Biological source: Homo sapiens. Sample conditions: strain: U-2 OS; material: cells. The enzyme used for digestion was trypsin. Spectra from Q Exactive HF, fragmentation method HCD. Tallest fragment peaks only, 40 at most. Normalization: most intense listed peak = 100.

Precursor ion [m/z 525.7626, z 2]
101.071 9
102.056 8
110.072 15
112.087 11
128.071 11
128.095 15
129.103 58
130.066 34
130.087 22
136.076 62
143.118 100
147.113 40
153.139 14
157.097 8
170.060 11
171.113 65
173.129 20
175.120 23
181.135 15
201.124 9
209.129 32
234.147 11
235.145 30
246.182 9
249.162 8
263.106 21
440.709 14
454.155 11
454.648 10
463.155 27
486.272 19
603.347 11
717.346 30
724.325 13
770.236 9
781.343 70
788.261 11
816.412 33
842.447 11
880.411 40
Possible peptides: {"AVVGSM[Oxidation]DEVK": "confident"}
Modified residues: oxidation on M6
Chemical formula: C43H75N11O17S
Theoretical neutral mass: 1049.5063 Da
Share of listed intensity explained: 52%
Backbone bonds with an ion: 5 of 9
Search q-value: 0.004
From protein: Septin-10 (SEPTIN10, Q9P0V9)
Position in protein: 260-269
Observed mass: 1049.511 Da
Residues whose order the peaks leave open: A1-V2, S5-E8
Fragment annotation: 102.056 [immonium E], 129.103 [y1-H2O], 130.087 [y1-NH3], 143.118 [a2], 147.113 [y1], 171.113 [b2], 246.182 [y2], 440.709 [y8(2+)], 717.346 [y7-CH4SO], 724.325 [y6], 781.343 [y7], 816.412 [y8-CH4SO], 880.411 [y8]